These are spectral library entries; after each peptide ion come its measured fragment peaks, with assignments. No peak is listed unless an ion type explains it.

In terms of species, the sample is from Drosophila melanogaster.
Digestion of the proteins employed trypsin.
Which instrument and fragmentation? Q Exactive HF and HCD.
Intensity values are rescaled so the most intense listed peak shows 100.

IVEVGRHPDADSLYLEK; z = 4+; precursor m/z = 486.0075
136.076 (86) (imm Y)
147.113 (38) (y(1))
185.166 (66) (a(2))
201.124 (32) (internal SL)
213.088 (8) (internal PD)
213.160 (30) (b(2))
229.119 (17) (internal VE)
249.162 (20) (internal LY-CO)
258.145 (49) (y(2)-H2O)
276.156 (32) (y(2))
277.156 (20) (internal LY)
342.203 (13) (b(3))
389.241 (54) (y(3))
502.276 (9) (b(9) 2+)
552.305 (100) (y(4))
595.304 (38) (b(11) 2+)
629.814 (39) (b(12)-H2O 2+)
638.819 (40) (b(12) 2+)
665.388 (10) (y(5))
Confidence: near certain, 99%